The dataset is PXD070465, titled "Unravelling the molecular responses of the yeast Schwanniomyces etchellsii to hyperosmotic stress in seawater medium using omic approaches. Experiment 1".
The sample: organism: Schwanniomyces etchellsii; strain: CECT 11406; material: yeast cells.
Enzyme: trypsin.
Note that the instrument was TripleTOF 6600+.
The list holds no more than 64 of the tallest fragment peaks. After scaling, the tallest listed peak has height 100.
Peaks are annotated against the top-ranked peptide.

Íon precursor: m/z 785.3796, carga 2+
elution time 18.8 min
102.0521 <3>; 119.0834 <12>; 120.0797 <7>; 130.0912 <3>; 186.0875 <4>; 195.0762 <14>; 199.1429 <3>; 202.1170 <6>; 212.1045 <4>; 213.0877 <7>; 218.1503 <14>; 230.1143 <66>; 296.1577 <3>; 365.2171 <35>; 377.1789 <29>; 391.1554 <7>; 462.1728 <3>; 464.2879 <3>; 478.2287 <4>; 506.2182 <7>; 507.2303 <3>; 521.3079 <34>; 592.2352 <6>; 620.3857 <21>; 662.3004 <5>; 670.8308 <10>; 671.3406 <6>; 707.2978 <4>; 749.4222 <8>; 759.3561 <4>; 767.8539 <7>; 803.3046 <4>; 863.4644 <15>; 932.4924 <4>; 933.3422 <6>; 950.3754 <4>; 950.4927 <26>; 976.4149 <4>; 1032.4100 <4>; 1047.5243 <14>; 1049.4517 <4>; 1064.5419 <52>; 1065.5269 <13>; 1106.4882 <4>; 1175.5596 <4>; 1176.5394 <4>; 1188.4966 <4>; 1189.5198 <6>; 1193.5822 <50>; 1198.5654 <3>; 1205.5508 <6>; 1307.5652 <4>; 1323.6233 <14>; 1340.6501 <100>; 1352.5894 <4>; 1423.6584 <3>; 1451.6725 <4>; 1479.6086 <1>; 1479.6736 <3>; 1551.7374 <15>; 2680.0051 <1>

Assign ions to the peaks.
1340.65 y12 | 230.11 b2 | 1064.54 y10 | 1193.58 y11 | 365.22 y3 | 521.31 y5 | 377.18 b3 | 950.49 y9 | 620.39 y6 | 863.46 y8 | 218.15 y2 | 1047.52 y10-NH3 | 1323.62 y12-NH3 | 670.83 y12++ | 749.42 y7 | 213.09 b2-NH3 | 506.22 b4 | 120.08 imm(F) | 202.12 a2 | 933.34 b8-NH3 | 1205.55 b11 | 1176.54 y11-NH3 | 950.38 b8 | 1049.45 b9 | 1032.41 b9-NH3 | 212.10 b2-H2O | 478.23 a4 | 707.30 b6 | 932.49 y9-H2O | 1106.49 b10 | 1175.56 y11-H2O | 1188.50 b11-NH3 | 1352.59 b12 | 1451.67 y13-NH3 | 464.29 y4 | 1423.66 b13

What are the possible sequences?
TQFENSNEVGVFAK
Estimated confidence: 0.99
Lower-ranked matches: n/a